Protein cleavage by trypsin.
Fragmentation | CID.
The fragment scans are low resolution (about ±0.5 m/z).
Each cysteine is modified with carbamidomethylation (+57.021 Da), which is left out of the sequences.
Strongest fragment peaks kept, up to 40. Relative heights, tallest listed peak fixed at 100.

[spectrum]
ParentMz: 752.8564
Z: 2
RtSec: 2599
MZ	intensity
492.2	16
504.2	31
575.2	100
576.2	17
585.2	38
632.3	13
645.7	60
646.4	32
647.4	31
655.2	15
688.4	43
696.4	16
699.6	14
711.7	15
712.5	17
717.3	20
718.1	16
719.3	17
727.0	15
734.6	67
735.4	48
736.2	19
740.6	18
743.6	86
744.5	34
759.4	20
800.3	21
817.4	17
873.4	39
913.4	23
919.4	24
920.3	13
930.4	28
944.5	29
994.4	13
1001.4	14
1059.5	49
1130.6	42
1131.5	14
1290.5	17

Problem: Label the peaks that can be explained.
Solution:
ion	m/z
y4+	504.2
y5+	575.2
y5+ M+1	576.2
b6+	632.3
y12++	645.7
y6+	688.4
y13++	696.4
precursor-H2O++	743.6
y7+	759.4
b8-NH3+	800.3
b8+	817.4
y8+	873.4
b9-NH3+	913.4
b9+	930.4
y9+	944.5
b10+	1001.4
y10+	1059.5
y11+	1130.6
y11+ M+1	1131.5
y12+	1290.5

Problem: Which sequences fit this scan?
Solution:
1. ITCADANAIAEEAR (0.99)

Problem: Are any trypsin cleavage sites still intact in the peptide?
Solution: Missed sites: 0.

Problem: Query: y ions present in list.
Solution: y4, y5, y6, y7, y8, y9, y10, y11, y12 and y13.